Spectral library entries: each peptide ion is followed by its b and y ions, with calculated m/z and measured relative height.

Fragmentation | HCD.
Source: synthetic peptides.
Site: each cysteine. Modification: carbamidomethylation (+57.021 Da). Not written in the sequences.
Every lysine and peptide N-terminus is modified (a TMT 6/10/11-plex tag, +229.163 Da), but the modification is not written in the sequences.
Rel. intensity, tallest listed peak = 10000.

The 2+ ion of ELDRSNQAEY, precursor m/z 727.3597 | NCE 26
311.1237,300 (y2+)
359.2128,1000 (b1+)
472.2969,500 (b2+)
472.7536,1100 (b6++)
536.7828,1500 (b7++)
572.3014,1899 (b8++)
587.3238,3401 (b3+)
636.8227,10000 (b9++)
711.2944,300 (y6+)
743.4249,300 (b4+)
867.3955,2900 (y7+)
982.4225,400 (y8+)
1072.5585,400 (b7+)
1095.5065,1300 (y9+)
1143.5956,300 (b8+)
1272.6382,400 (b9+)

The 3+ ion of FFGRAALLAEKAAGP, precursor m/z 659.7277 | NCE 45
116.0706,7798 (y1+)
173.0921,10000 (y2+)
244.1292,500 (y3+)
369.2184,4199 (b4++)
377.2386,5698 (b1+)
404.7370,900 (b5++)
440.2556,1400 (b6++)
496.7976,2600 (b7++)
524.3070,3999 (b2+)
553.3396,2800 (b8++)
581.3285,2300 (b3+)
588.8582,2700 (b9++)
653.3795,5000 (b10++)
672.4242,3101 (y5+)
737.4296,1000 (b4+)
801.4668,1801 (y6+)
808.4667,700 (b5+)
832.0084,1100 (b11++)
872.5039,2600 (y7+)
985.5880,1000 (y8+)
992.5879,1400 (b7+)
1098.6720,600 (y9+)
1105.6720,1100 (b8+)
1305.7517,2600 (b10+)

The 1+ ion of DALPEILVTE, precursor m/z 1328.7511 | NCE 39
249.1081,200 (y2+)
345.1971,5298 (b1+)
416.2343,10000 (b2+)
529.3184,7598 (b3+)
626.3711,600 (b4+)
755.4137,4399 (b5+)
868.4977,1200 (b6+)
981.5818,600 (b7+)

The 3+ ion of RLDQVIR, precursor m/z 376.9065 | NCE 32
175.1190,3501 (y1+)
193.6393,900 (b1++)
194.1394,200 (y3++)
250.1813,100 (b2++)
288.2030,2600 (y2+)
307.6948,10000 (b3++)
371.7241,2900 (b4++)
372.2242,1100 (y6++)
386.2713,100 (b1+)
387.2714,1700 (y3+)
421.2583,2000 (b5++)
477.8003,700 (b6++)
515.3300,3799 (y4+)
614.3823,600 (b3+)
630.3569,600 (y5+)
742.4409,300 (b4+)
743.4410,500 (y6+)
841.5093,300 (b5+)

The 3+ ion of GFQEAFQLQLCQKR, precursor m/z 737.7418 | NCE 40
175.1190,3999 (y1+)
266.6920,300 (y2++)
287.1917,3999 (b1+)
330.7213,300 (y3++)
410.7367,300 (y4++)
434.2601,3501 (b2+)
467.2787,600 (y5++)
531.3080,500 (y6++)
532.3768,500 (y2+)
562.3187,4199 (b3+)
587.8500,700 (y7++)
651.8793,600 (y8++)
660.4354,600 (y3+)
691.3613,9302 (b4+)
725.4135,600 (y9++)
760.9321,1100 (y10++)
762.3984,10000 (b5+)
820.4661,1700 (y4+)
825.4534,600 (y11++)
889.4827,700 (y12++)
909.4668,4299 (b6+)
933.5501,1899 (y5+)
963.0168,400 (y13++)
1019.0532,1300 (b13++)
1037.5254,3899 (b7+)
1061.6088,2000 (y6+)
1150.6094,1200 (b8+)
1174.6927,2100 (y7+)
1278.6680,700 (b9+)
1302.7513,1300 (y8+)
1391.7521,200 (b10+)
1449.8198,1200 (y9+)
1520.8569,900 (y10+)
1551.7827,100 (b11+)
1649.8995,500 (y11+)

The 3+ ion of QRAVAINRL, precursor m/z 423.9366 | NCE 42
132.1019,732 (y1+)
257.6686,6099 (b2++)
258.1686,1219 (y4++)
288.2030,975 (y2+)
293.1871,1586 (b3++)
293.6872,366 (y5++)
342.7213,4146 (b4++)
358.2288,7681 (b1+)
378.2399,10000 (b5++)
378.7400,2439 (y7++)
402.2459,7559 (y3+)
434.7820,2317 (b6++)
456.7905,244 (y8++)
491.8034,4634 (b7++)
515.3300,3660 (y4+)
585.3670,366 (b3+)
586.3671,7559 (y5+)
684.4354,975 (b4+)
685.4355,2805 (y6+)
755.4725,2195 (b5+)
756.4727,2561 (y7+)
868.5566,244 (b6+)

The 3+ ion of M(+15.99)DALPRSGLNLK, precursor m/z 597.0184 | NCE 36
376.2757,2917 (y1+)
489.3598,1666 (y2+)
492.2325,1250 (b2+)
557.3507,1666 (y8++)
563.2697,833 (b3+)
603.4027,2500 (y3+)
613.8928,1250 (y9++)
649.4113,10000 (y10++)
676.3537,1666 (b4+)
706.9248,3750 (y11++)
773.5082,1666 (y5+)
860.5403,2084 (y6+)

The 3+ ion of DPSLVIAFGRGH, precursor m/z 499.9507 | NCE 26
156.0768,800 (y1+)
213.0982,200 (y2+)
287.1483,1600 (y5++)
322.6668,2800 (y6++)
345.1971,400 (b1+)
369.1993,200 (y3+)
379.2088,4800 (y7++)
426.2208,3799 (y4+)
428.7430,1000 (y8++)
485.2851,200 (y9++)
529.2819,1600 (b3+)
573.2892,7900 (y5+)
577.3275,200 (y11++)
642.3660,9302 (b4+)
643.3770,3101 (b10++)
644.3263,10000 (y6+)
671.8876,700 (b11++)
741.4344,10000 (b5+)
757.4104,4299 (y7+)
854.5185,900 (b6+)
856.4788,400 (y8+)
925.5556,500 (b7+)

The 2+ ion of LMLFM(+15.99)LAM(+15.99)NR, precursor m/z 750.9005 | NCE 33
175.1190,3333 (y1+)
289.1619,1111 (y2+)
343.2543,10000 (b1+)
474.2948,5557 (b2+)
587.3788,4443 (b3+)
620.3185,555 (y5+)
734.4473,2778 (b4+)
881.4826,1111 (b5+)
914.4222,555 (y7+)
994.5667,555 (b6+)
1065.6038,1111 (b7+)
1158.5469,1111 (y9+)

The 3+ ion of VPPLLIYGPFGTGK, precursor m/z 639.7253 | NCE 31
329.2386,1200 (b1+)
376.2757,1500 (y1+)
418.2474,5801 (y6++)
433.2972,3701 (y2+)
446.7581,2400 (y7++)
534.3448,3000 (y3+)
591.3663,5601 (y4+)
636.4282,3899 (b4+)
738.4348,1600 (y5+)
749.5123,10000 (b5+)
835.4875,4299 (y6+)
862.5963,4700 (b6+)
892.5090,3401 (y7+)
1025.6597,2400 (b7+)
1055.5723,900 (y8+)
1082.6812,3601 (b8+)

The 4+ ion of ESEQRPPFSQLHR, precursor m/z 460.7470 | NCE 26
156.5926,548 (y2++)
175.1190,1918 (y1+)
213.1346,822 (y3++)
277.1639,274 (y4++)
312.1779,5068 (y2+)
320.6799,1370 (y5++)
359.2128,548 (b1+)
422.5669,1506 (y10+++)
425.2619,6304 (y3+)
430.2272,10000 (b5++)
442.7405,411 (y7++)
446.2448,1096 (b2+)
478.7536,4658 (b6++)
491.2669,1233 (y8++)
527.2800,274 (b7++)
553.3205,2192 (y4+)
555.9564,274 (b12+++)
575.2874,1918 (b3+)
600.8141,8491 (b8++)
633.3467,548 (y10++)
640.3525,2876 (y5+)
644.3302,5889 (b9++)
703.3460,137 (b4+)
708.3595,5752 (b10++)
741.3840,274 (y12++)
764.9015,959 (b11++)
787.4210,137 (y6+)

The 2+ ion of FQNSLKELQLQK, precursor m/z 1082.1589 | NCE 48
376.2757,7798 (y1+)
377.2386,10000 (b1+)
504.3343,3101 (y2+)
505.2972,6802 (b2+)
617.4184,2400 (y3+)
619.3401,6299 (b3+)
653.3820,1500 (b7++)
706.3721,6699 (b4+)
819.4562,3799 (b5+)
858.5610,600 (y5+)
1176.7141,1899 (b6+)

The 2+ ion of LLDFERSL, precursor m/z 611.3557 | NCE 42
132.1019,1000 (y1+)
219.1339,1500 (y2+)
343.2543,4399 (b1+)
375.2350,2600 (y3+)
456.3383,1899 (b2+)
502.2923,1100 (b6++)
504.2776,400 (y4+)
545.8083,300 (b7++)
571.3653,10000 (b3+)
651.3461,4500 (y5+)
718.4337,2000 (b4+)
766.3730,1000 (y6+)
847.4763,1500 (b5+)
879.4570,1200 (y7+)